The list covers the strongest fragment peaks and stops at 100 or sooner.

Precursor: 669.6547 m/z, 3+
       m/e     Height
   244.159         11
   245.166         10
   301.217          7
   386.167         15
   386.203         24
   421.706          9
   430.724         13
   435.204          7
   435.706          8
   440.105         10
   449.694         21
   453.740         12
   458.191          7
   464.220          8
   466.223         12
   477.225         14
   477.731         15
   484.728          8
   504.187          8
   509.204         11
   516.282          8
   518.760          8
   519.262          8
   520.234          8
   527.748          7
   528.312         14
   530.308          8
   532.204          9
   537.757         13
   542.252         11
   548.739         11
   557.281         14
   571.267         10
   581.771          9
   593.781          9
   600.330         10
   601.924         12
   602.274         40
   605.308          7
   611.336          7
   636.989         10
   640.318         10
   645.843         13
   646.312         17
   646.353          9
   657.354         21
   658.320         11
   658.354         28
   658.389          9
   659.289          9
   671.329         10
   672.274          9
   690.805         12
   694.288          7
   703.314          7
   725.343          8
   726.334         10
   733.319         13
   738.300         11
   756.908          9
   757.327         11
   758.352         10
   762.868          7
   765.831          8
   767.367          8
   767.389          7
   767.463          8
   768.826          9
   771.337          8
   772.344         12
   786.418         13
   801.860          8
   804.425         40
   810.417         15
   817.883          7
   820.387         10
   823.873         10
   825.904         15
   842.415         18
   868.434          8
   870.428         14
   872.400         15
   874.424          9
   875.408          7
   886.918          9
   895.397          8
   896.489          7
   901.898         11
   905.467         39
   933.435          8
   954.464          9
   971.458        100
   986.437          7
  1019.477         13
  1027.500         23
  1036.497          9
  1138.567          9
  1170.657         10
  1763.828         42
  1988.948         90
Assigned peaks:
- y5+, 528.312
- y6+, 657.354
- y7+, 804.425
- y8+, 905.467
- y9+, 1036.497
- y9++, 518.760
- b7+, 771.337
- b8+, 870.428
- b8++, 435.706
- b9+, 971.458
- b11++, 602.274
- b16+, 1763.828
- y6-NH3+, 640.318
- y7-H2O+, 786.418
- y9-NH3+, 1019.477
- y13-NH3++, 725.343
- b9-H2O++, 477.225
- b9-NH3++, 477.731
- b15-H2O++, 823.873
- internal MTFE, 509.204
- internal PDKET, 571.267
- y9++ iso1, 519.262
Best candidate: APDKETEVTMTFEQGVPK [90%]
Mods: none
Molecular formula: C87H139N21O31S
Bond coverage: 8 of 17
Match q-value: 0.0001
Precursor neutral mass: 2005.942 Da
Order not shown by the fragments: A1-E7, Q14-V16, P17-K18

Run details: Digestion was done with trypsin.